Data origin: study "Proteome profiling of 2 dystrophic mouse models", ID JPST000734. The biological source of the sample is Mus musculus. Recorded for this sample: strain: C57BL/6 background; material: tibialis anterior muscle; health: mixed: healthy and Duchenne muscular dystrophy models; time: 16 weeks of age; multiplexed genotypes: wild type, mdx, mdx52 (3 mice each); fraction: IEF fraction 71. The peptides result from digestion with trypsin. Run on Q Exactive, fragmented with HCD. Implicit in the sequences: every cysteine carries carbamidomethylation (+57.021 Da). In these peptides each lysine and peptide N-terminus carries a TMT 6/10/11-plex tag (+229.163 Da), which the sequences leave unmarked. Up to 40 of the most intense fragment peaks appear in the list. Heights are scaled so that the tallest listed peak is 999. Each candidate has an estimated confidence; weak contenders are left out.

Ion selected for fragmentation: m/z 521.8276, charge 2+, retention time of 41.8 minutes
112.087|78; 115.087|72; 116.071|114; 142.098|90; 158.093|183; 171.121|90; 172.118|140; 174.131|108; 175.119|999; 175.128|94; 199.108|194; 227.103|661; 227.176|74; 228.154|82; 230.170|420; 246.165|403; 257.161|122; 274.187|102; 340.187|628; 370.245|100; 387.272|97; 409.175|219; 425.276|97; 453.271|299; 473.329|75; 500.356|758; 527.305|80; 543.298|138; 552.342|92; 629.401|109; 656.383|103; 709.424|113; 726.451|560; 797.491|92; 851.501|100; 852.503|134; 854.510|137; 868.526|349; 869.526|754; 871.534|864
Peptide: unknown